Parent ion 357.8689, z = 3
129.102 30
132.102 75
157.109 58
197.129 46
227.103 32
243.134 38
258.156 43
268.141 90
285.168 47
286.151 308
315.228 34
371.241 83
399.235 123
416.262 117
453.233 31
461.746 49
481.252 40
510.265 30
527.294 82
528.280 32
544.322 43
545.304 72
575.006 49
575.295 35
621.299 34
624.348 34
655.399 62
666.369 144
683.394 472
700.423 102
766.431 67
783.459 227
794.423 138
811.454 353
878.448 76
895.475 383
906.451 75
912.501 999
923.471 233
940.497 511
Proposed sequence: REIQRQEL, 0.50; alternatively RELQRQEL, 0.50
Measured neutral mass: 1070.585 Da
Explained peaks for the leading candidate:
y1+	132.102
y4+	545.304
b2+	286.151
b3+	399.235
b4+	527.294
b5+	683.394
b6+	811.454
b7+	940.497
y2-H2O+	243.134
y4-NH3+	528.280
b2-H2O+	268.141
b4-NH3+	510.265
b5-NH3+	666.369
b6-NH3+	794.423
b7-NH3+	923.471
b7-H2O++	461.746
a2+	258.156
a3+	371.241
a5+	655.399
a6+	783.459
a7+	912.501
internal QR	285.168

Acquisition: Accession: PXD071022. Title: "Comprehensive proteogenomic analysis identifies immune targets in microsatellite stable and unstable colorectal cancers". The origin of the sample is Homo sapiens. Sample details: material: primary tumor tissue (large intestine); clinical group: colorectal adenocarcinoma; extract: HLA class I peptides (W6/32 immunoprecipitation). Measurement was carried out with no protease digestion. Instrument of acquisition: Orbitrap Ascend.